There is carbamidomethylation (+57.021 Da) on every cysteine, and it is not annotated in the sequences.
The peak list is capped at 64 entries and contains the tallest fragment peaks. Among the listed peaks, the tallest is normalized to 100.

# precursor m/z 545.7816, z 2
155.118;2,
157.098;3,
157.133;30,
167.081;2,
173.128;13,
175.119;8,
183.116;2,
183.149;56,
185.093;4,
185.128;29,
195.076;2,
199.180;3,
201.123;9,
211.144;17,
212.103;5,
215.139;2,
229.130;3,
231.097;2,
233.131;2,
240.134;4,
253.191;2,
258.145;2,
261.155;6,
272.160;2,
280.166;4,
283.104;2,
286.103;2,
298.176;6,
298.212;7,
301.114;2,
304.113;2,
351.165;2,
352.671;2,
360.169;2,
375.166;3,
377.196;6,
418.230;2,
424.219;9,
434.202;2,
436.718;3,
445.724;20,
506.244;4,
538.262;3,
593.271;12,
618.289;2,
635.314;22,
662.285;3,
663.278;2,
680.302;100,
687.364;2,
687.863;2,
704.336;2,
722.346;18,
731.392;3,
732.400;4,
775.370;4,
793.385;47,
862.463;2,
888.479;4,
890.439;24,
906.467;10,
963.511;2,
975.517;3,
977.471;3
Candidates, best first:
- LSPISSEMAR - 0.99
Molecular formula: C45H79N13O16S | Calculated mass: 1089.5488 Da | Explained intensity: 63% | Backbone bonds with an ion: 8 of 9
Peak assignments: 157.098 -> internal-SP-CO, 167.081 -> internal-SP-H2O, 173.128 -> a2, 175.119 -> y1, 183.149 -> internal-PI-CO, 185.093 -> internal-SP, 201.123 -> b2, 211.144 -> internal-PI, 229.130 -> y2-NH3, 280.166 -> b3-H2O, 286.103 -> internal-SSE-H2O, 298.176 -> b3, 304.113 -> internal-SSE, 360.169 -> y3-NH3, 377.196 -> y3, 436.718 -> y8-H2O 2+, 445.724 -> y8 2+, 506.244 -> y4, 593.271 -> y5, 663.278 -> y6-NH3, 680.302 -> y6, 775.370 -> y7-H2O, 793.385 -> y7, 890.439 -> y8, 977.471 -> y9
Likely co-fragmented peptide: ALLASPNYGGK, charge 2, m/z 545.80; its peaks: 185.128 -> b2, 261.155 -> y3, 298.212 -> b3, 424.219 -> y4, 538.262 -> y5, 635.314 -> y6, 722.346 -> y7, 906.467 -> y9

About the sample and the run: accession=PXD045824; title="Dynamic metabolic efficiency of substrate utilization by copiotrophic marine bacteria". Organisms in this study: Alteromonas macleodii and Ruegeria pomeroyi DSS-3. The sample: strain: DSS-3; material: cells; medium: glucose + acetate. Digestion of the proteins employed trypsin. MS instrument: Orbitrap Fusion.